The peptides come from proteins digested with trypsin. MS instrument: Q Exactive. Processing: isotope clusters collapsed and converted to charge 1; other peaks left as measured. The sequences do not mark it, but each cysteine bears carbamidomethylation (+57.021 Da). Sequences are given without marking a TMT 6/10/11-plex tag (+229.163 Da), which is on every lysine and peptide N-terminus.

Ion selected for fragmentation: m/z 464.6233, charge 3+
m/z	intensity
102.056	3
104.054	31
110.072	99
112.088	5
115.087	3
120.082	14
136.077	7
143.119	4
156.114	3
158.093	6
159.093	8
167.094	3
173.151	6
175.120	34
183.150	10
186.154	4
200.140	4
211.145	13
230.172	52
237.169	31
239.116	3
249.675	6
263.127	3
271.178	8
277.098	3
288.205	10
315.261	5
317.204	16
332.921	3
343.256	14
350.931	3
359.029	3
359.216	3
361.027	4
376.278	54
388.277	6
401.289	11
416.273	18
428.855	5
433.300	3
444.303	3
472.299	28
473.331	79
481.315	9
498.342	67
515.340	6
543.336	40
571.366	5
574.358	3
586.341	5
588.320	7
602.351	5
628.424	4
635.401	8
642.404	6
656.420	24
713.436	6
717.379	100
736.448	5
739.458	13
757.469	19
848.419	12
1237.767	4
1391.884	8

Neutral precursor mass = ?
M = (m/z − 1.00728) × 3 = 1390.848 Da.

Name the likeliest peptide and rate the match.
1. LEAITHPLIR: high

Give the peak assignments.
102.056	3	immonium E
104.054	31	unknown
110.072	99	immonium H
112.088	5	immonium R-NH3
115.087	3	unknown
120.082	14	unknown
136.077	7	unknown
143.119	4	unknown
156.114	3	unknown
158.093	6	y1-NH3
159.093	8	unknown
167.094	3	unknown
173.151	6	unknown
175.120	34	y1
183.150	10	int(PL-CO)
186.154	4	unknown
200.140	4	unknown
211.145	13	int(PL)
230.172	52	cleaved tag
237.169	31	unknown
239.116	3	int(TH)
249.675	6	y4++
263.127	3	unknown
271.178	8	y2-NH3
277.098	3	unknown
288.205	10	y2
315.261	5	a1
317.204	16	unknown
332.921	3	unknown
343.256	14	b1
350.931	3	unknown
359.029	3	unknown
359.216	3	unknown
361.027	4	unknown
376.278	54	unknown
388.277	6	unknown
401.289	11	y3
416.273	18	unknown
428.855	5	unknown
433.300	3	unknown
444.303	3	a2
472.299	28	b2
473.331	79	unknown
481.315	9	y4-NH3
498.342	67	y4
515.340	6	a3
543.336	40	b3
571.366	5	unknown
574.358	3	unknown
586.341	5	unknown
588.320	7	unknown
602.351	5	unknown
628.424	4	a4
635.401	8	y5
642.404	6	unknown
656.420	24	b4
713.436	6	unknown
717.379	100	unknown
736.448	5	y6
739.458	13	b5-H2O
757.469	19	b5
848.419	12	unknown
1237.767	4	unknown
1391.884	8	unknown

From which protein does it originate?
Dephospho-CoA kinase (coaE, Q0K6N9), residues 83 to 92.